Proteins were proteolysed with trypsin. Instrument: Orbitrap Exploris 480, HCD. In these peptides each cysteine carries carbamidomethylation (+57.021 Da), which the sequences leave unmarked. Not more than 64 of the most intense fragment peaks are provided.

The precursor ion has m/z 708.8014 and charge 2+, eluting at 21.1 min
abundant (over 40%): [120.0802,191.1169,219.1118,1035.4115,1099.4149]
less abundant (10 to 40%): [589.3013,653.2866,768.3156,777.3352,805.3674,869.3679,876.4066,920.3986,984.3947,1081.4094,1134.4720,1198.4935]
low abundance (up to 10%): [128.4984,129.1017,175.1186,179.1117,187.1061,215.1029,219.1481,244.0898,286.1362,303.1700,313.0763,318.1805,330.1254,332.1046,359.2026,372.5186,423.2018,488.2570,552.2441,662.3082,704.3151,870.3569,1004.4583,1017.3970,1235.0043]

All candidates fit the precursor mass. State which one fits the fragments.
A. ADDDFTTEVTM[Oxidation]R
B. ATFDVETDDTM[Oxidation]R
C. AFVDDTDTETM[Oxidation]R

C; AFVDDTDTETM[Oxidation]R. Matches (b and y ions) = 2 for A, 2 for B and 11 for C.

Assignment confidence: 99%
Fragment assignments:
120.0802	imm F
175.1186	y1
187.1061	internal VD-CO
191.1169	a2
215.1029	internal VD
219.1118	b2
318.1805	b3
359.2026	y3-CH4SO
423.2018	y3
552.2441	y4
653.2866	y5
704.3151	y6-CH4SO
768.3156	y6
805.3674	y7-CH4SO
869.3679	y7
920.3986	y8-CH4SO
984.3947	y8
1081.4094	y9-H2O
1099.4149	y9
1198.4935	y10